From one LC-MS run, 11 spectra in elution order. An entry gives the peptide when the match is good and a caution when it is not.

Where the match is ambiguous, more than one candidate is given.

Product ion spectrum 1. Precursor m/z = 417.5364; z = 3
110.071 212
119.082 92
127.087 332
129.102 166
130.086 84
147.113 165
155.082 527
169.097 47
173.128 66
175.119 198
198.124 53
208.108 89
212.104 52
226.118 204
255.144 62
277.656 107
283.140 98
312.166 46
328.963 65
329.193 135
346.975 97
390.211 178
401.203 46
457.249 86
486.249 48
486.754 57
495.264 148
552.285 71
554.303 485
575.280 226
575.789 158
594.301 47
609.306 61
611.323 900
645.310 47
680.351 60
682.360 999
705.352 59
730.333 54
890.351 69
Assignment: TC(cam)QRPSC(cam)TIK
Match probability: 90%
Modified residues: carbamidomethylation on C2 and carbamidomethylation on C7; Precursor mass error: -2.7 ppm; Cleavages seen: 6 of 9; Source protein: Ly6/PLAUR domain-containing protein 5 (LYPD5, A6QP04); Neutral mass: 1249.587 Da; Order taken from the database: Q3-R4, P5-S6, T8-I9
Ions assigned: 129.102 -> y1-H2O | 130.086 -> y1-NH3 | 147.113 -> y1 | 486.249 -> y8-H2O(2+) | 486.754 -> y8-NH3(2+) | 495.264 -> y8(2+) | 575.280 -> y9(2+) | 705.352 -> y6 | 730.333 -> b6 | 890.351 -> b7

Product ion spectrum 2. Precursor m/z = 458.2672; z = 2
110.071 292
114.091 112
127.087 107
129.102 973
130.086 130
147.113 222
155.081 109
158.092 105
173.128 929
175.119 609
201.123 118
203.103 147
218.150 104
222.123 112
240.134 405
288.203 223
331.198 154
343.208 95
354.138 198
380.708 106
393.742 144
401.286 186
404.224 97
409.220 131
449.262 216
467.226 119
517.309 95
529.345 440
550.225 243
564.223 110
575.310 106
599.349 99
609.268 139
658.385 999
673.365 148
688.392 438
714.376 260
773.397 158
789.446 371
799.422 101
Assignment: EKEQLLR
Match probability: 98%
Modified residues: none; Precursor mass error: +1.4 ppm; Cleavages seen: 6 of 6; Source protein: Trichohyalin (TCHH, A0A3Q1LZM5); Neutral mass: 914.520 Da; Order taken from the database: none
Ions assigned: 158.092 -> y1-NH3 | 175.119 -> y1 | 240.134 -> b2-H2O | 288.203 -> y2 | 393.742 -> y6(2+) | 401.286 -> y3 | 449.262 -> p-H2O(2+) | 529.345 -> y4 | 658.385 -> y5

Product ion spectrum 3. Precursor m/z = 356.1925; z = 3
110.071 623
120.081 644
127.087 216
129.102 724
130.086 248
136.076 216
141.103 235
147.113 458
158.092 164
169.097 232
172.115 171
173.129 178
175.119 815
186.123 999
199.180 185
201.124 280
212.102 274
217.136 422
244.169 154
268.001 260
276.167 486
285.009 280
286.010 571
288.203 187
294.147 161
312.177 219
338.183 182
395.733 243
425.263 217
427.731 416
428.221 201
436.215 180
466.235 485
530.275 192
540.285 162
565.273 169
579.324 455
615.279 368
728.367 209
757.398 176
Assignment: unidentified
Neutral mass: 1065.556 Da

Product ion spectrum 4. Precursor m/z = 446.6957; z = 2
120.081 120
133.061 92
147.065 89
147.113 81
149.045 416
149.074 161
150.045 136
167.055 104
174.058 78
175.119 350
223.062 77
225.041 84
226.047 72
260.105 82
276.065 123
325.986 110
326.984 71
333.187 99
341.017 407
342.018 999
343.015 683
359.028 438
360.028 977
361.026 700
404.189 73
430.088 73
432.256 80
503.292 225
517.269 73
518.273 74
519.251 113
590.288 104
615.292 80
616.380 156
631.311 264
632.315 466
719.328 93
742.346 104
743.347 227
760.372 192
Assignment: (ac)-MEAADASR
Match probability: 90%
Modified residues: acetylation on the N-terminus; Precursor mass error: +1.4 ppm; Cleavages seen: 5 of 7; Neutral mass: 891.377 Da; Order taken from the database: A4-D5, A6-S7
Ions assigned: 174.058 -> b1 | 175.119 -> y1 | 333.187 -> y3 | 519.251 -> y5 | 590.288 -> y6 | 719.328 -> y7

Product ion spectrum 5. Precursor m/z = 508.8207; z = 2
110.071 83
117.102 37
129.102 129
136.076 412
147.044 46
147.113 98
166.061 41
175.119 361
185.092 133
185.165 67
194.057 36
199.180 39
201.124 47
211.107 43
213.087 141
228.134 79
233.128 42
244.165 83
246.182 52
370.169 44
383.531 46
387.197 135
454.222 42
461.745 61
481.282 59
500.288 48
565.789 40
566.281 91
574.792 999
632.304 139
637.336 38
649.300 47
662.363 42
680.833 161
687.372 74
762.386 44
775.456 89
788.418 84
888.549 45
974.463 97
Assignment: KLLTEATLK
Match probability: 85%
Modified residues: none; Precursor mass error: -0.9 ppm; Cleavages seen: 4 of 8; Source protein: Phenylalanine--tRNA ligase alpha subunit (FARSA, A7MBD4); Neutral mass: 1015.627 Da; Order taken from the database: T4-L8
Ions assigned: 129.102 -> y1-H2O | 147.113 -> y1 | 662.363 -> y6 | 775.456 -> y7 | 888.549 -> y8

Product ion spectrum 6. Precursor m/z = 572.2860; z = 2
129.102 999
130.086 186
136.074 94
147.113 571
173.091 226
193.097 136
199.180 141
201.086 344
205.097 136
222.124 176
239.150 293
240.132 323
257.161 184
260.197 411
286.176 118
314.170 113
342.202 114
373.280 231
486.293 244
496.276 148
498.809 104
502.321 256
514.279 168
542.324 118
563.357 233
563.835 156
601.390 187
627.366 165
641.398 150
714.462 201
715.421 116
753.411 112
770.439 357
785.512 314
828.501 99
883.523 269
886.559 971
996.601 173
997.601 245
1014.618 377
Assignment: none found
Neutral mass: 1142.557 Da

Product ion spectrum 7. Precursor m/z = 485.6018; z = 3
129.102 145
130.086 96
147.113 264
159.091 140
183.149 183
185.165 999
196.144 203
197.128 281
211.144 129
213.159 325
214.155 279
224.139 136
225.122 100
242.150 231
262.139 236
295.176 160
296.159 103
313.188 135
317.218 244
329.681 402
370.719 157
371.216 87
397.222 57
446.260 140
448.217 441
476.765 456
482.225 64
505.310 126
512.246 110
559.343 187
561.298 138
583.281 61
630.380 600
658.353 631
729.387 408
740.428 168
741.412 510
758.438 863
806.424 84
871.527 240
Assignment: no reliable match
Neutral mass: 1453.784 Da
Part of the spectrum fits: VLQALEGLK [z=2] - 147.113 -> y1 | 213.159 -> b2 | 317.218 -> y3 | 446.260 -> y4 | 559.343 -> y5 | 630.380 -> y6 | 758.438 -> y7 | 871.527 -> y8

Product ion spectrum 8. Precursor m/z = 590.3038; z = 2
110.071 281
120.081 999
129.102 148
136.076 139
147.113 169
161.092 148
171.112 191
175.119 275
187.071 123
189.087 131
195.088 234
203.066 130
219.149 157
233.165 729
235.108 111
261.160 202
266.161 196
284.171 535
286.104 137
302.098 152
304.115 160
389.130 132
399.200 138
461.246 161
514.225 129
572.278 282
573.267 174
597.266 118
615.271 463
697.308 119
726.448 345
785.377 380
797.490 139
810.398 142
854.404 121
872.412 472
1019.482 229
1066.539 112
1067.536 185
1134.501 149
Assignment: LPPSPATEDPR
Match probability: 55%
Neutral mass: 1178.593 Da
Ions assigned: 175.119 -> y1 | 785.377 -> y7 | 854.404 -> y8-H2O | 872.412 -> y8
Further peaks fit a co-eluting peptide: IFTSDADFSGITDDHK [z=3] - 147.113 -> y1 | 261.160 -> b2 | 284.171 -> y2 | 399.200 -> y3 | 514.225 -> y4 | 615.271 -> y5 | 1019.482 -> y9 | 1134.501 -> y10

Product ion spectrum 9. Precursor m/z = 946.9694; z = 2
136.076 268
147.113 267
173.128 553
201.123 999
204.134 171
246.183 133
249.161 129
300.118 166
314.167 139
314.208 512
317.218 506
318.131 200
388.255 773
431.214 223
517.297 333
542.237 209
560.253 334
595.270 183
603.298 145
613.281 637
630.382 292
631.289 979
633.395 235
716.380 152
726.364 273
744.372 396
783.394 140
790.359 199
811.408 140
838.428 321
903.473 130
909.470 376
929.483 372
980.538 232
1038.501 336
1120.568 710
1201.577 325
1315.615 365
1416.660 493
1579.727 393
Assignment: unknown
Neutral mass: 1891.924 Da

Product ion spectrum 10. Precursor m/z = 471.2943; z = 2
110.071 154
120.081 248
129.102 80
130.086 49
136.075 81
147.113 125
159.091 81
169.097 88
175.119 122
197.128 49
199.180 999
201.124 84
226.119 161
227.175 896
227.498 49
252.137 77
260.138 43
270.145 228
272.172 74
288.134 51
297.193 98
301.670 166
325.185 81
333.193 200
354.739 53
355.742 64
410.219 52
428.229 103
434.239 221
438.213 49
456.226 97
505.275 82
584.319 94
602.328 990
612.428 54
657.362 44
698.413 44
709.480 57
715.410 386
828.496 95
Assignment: ILIPATWK
Match probability: 99%
Modified residues: none; Precursor mass error: -0.6 ppm; Cleavages seen: 7 of 7; Source protein: Calcium-activated chloride channel regulator 2 (CLCA2, A0A3Q1LZW2); Neutral mass: 940.574 Da; Order taken from the database: none
Ions assigned: 129.102 -> y1-H2O | 130.086 -> y1-NH3 | 147.113 -> y1 | 159.091 -> immonium W | 169.097 -> internal PA | 199.180 -> a2 | 227.175 -> b2 | 260.138 -> internal TW-CO | 270.145 -> internal PAT | 288.134 -> internal TW | 301.670 -> y5(2+) | 333.193 -> y2 | 434.239 -> y3 | 456.226 -> internal PATW | 505.275 -> y4 | 584.319 -> y5-H2O | 602.328 -> y5 | 715.410 -> y6 | 828.496 -> y7

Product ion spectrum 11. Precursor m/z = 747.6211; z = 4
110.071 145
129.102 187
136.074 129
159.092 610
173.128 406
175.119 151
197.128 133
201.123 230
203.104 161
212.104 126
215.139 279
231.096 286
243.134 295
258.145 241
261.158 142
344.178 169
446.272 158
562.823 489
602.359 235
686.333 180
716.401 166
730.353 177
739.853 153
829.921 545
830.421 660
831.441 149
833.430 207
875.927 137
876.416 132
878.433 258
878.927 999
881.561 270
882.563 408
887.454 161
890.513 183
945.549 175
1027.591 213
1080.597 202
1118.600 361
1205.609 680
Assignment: no confident match
Neutral mass: 2986.455 Da

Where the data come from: Sample origin: Bos taurus. The sample was digested using trypsin. MS instrument: Q Exactive HF | fragmentation: HCD.